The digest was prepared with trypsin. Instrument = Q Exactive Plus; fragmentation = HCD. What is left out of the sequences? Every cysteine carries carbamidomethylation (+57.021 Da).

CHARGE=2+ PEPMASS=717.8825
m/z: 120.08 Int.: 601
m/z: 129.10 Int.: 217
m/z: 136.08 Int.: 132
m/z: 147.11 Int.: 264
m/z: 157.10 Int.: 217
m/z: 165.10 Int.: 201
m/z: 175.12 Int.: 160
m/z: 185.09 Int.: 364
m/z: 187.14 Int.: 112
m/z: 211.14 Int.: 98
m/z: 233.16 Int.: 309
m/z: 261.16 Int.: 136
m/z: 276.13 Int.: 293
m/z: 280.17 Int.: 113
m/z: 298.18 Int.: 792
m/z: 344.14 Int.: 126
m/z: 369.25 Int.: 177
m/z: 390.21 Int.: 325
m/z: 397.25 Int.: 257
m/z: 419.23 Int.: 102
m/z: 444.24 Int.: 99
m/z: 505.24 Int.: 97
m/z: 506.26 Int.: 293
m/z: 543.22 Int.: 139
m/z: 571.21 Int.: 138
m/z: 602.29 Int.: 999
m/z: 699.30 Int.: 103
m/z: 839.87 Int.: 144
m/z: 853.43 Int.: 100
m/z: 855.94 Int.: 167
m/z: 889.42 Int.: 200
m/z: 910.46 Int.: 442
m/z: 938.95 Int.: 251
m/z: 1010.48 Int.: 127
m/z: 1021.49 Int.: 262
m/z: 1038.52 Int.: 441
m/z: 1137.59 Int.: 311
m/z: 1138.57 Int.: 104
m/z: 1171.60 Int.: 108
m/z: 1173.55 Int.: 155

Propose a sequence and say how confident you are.
SPLVQGSFISTNGK
Confidence: 99%

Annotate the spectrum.
120.08 [immonium F], 129.10 [y(1)-H2O], 147.11 [y(1)], 157.10 [a(2)], 185.09 [b(2)], 211.14 [int PL], 233.16 [int FI-CO], 261.16 [int FI], 280.17 [b(3)-H2O], 298.18 [b(3)], 369.25 [a(4)], 397.25 [b(4)], 419.23 [y(4)], 506.26 [y(5)], 853.43 [y(8)], 910.46 [y(9)], 1021.49 [y(10)-NH3], 1038.52 [y(10)], 1137.59 [y(11)]

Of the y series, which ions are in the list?
y1, y4, y5, y8, y9, y10 and y11.

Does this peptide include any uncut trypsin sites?
The peptide contains none.

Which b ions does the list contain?
b2, b3 and b4.